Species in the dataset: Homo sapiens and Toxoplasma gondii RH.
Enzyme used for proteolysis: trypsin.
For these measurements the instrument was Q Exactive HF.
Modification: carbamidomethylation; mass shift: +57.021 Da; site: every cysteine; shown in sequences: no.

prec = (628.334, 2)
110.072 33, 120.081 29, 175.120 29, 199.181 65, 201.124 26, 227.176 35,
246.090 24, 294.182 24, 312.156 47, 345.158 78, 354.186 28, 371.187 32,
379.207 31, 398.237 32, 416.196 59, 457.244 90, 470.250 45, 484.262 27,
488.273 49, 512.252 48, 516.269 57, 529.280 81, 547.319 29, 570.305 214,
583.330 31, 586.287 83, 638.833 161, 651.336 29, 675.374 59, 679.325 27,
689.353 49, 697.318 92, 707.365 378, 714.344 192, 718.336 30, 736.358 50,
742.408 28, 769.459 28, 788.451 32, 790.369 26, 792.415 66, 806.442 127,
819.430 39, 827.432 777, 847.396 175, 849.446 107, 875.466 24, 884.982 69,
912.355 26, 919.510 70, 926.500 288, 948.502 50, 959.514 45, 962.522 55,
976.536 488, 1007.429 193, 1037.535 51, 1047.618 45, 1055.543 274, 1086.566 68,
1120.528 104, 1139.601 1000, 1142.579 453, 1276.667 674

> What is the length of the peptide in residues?
A total of 10 residues.

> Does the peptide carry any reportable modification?
No, none.

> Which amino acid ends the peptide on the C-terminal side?
It is lysine (K).

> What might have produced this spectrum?
LSEVLQEYFK
Reliability: almost certain, 99%

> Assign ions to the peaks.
[(120.081, "F immonium"), (201.124, "b2"), (294.182, "y2"), (312.156, "b3-H2O"), (457.244, "y3"), (586.287, "y4"), (697.318, "y5-NH3"), (714.344, "y5"), (827.432, "y6"), (926.500, "y7"), (1037.535, "y8-H2O"), (1055.543, "y8"), (1142.579, "y9")]

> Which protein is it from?
Mu1 adaptin (BN1205_083530, A0A0F7V451, Toxoplasma gondii), residues 89 to 98.

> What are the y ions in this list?
y2, y3, y4, y5, y6, y7, y8 and y9.

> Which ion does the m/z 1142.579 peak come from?
That's y9 at m/z 1142.579, in other words the last 9 residues (SEVLQEYFK), charge 1+.